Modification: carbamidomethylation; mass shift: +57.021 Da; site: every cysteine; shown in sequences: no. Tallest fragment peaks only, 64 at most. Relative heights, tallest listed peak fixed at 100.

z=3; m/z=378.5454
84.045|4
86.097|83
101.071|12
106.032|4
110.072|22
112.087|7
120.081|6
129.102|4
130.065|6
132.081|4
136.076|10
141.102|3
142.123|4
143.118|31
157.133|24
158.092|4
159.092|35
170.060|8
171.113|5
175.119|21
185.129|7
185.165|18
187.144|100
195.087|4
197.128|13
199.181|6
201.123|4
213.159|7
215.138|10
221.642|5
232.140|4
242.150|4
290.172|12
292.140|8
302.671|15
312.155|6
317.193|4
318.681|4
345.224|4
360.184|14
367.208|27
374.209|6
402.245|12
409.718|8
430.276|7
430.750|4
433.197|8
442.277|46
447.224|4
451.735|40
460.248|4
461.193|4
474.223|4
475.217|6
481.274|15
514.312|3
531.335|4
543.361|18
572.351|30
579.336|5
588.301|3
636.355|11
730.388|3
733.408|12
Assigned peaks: 187.14 -> a2 | 86.10 -> imm(L/I) | 442.28 -> y4 | 451.74 -> y8-NH3++ | 159.09 -> imm(W) | 143.12 -> int(LG-CO) | 367.21 -> y7++ | 110.07 -> imm(H) | 175.12 -> y1 | 197.13 -> b2-H2O | 290.17 -> y5++ | 733.41 -> y7 | 636.36 -> y6 | 215.14 -> b2 | 292.14 -> int(PGH) | 112.09 -> imm(R-NH3) | 171.11 -> int(LG) | 579.34 -> y5 | 221.64 -> y4++ | 460.25 -> y8++ | 232.14 -> y2 | 195.09 -> int(GH) | 345.22 -> y3 | 158.09 -> y1-NH3 | 318.68 -> y6++
Putative IDs:
1. TIWPGHPLGR	99%
Modifications: none; Chemical formula: C53H80N16O12; Mass error: +0.2 ppm; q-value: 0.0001; Order not fixed by the main ion series: T1-I2

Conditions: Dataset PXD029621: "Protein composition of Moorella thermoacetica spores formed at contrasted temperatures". The biological source of the sample is Moorella thermoacetica ATCC 39073. Experimental condition: strain: ATCC 39073; material: spores; treatment: sporulation at 55 °C; medium: meat liver agar; extract: total spore protein extract. Proteolysis was carried out with trypsin. MS/MS on Exactive Plus, fragmentation by HCD.